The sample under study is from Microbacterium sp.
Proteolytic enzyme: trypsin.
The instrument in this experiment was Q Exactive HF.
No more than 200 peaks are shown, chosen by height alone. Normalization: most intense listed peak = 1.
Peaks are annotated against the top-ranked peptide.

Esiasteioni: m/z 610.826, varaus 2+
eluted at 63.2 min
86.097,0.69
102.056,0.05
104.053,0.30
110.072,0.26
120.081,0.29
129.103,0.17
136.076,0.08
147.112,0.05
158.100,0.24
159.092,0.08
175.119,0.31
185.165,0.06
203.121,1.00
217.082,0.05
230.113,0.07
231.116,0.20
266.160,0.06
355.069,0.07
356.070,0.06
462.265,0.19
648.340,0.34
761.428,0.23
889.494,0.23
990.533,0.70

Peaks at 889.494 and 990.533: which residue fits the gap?
Delta = 101.039; match: threonine (T) (residue mass 101.048).

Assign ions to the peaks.
y1 +R = 175.119, y4 +SVT = 462.265, y5 +W = 648.340, y6 +L = 761.428, y8 +GA = 889.494, y9 +T = 990.533, b2 +MV = 231.116, a2 = 203.121, internal TGA = 230.113, L/I immonium = 86.097, M immonium = 104.053, W immonium = 159.092

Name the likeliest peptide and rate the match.
MVTGALWSVTR (prob. 99%)